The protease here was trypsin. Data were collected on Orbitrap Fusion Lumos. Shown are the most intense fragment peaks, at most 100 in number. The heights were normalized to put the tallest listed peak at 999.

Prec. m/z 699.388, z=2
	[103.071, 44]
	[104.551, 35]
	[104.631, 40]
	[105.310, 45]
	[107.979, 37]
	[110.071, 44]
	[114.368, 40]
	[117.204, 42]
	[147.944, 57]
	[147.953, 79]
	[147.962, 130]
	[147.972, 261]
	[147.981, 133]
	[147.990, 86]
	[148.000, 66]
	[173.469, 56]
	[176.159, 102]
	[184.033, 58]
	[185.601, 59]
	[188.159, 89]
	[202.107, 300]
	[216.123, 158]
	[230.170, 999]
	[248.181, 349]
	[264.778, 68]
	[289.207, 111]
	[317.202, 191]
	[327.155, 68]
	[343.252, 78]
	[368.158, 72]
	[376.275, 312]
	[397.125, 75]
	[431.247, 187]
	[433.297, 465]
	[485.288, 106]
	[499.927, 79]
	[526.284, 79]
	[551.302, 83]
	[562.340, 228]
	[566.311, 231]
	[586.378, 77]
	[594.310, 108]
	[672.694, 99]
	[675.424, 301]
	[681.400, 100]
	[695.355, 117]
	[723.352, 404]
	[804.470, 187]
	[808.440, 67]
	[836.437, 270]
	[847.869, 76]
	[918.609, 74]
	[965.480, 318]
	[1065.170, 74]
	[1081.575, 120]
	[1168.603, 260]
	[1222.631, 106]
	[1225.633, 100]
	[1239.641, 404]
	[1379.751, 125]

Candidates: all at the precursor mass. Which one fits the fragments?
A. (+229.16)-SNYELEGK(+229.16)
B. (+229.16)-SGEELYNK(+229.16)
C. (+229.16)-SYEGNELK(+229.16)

A, that is, (+229.16)-SNYELEGK(+229.16). b and y ions that find a matching peak: 12 for A, 3 for B and 3 for C.

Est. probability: 0.99
Ion assignments: 376.275: y1 | 433.297: y2 | 562.340: y3 | 675.424: y4 | 804.470: y5 | 1081.575: y7 | 317.202: b1 | 431.247: b2 | 594.310: b3 | 723.352: b4 | 836.437: b5 | 965.480: b6 | 289.207: a1 | 566.311: a3 | 695.355: a4 | 808.440: a5 | 230.170: intact tag